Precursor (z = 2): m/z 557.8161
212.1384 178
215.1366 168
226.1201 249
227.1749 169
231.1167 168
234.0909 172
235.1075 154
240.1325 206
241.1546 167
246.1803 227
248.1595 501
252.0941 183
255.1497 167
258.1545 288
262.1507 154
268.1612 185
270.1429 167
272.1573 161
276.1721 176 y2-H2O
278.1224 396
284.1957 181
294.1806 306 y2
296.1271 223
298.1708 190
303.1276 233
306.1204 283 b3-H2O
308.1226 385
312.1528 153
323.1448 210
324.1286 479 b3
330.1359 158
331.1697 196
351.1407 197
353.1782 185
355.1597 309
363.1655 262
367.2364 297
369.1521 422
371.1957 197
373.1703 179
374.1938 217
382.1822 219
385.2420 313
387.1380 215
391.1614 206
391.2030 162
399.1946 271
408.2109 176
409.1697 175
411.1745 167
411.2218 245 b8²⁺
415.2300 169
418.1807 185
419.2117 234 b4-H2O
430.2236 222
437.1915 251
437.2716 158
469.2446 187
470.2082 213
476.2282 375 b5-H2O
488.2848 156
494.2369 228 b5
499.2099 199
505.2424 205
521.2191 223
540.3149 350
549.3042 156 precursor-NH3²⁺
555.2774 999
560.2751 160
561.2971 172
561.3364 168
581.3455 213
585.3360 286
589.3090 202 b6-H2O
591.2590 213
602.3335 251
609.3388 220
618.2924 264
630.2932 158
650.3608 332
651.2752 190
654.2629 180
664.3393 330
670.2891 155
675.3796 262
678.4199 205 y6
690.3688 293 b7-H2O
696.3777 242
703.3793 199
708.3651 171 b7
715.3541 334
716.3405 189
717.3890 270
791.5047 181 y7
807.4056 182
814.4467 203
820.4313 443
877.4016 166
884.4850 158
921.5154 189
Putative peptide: EGHLGITLFK, highly likely
Mods: none; Calculated monoisotopic mass: 1113.6182 Da; Explained intensity: 15%

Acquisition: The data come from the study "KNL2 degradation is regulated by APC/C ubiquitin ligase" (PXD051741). Sample origin: Arabidopsis thaliana. Sample conditions: extract: IgG bead affinity purification, in-gel tryptic digest. Peptides were produced with trypsin as the protease. Data were collected on maXis.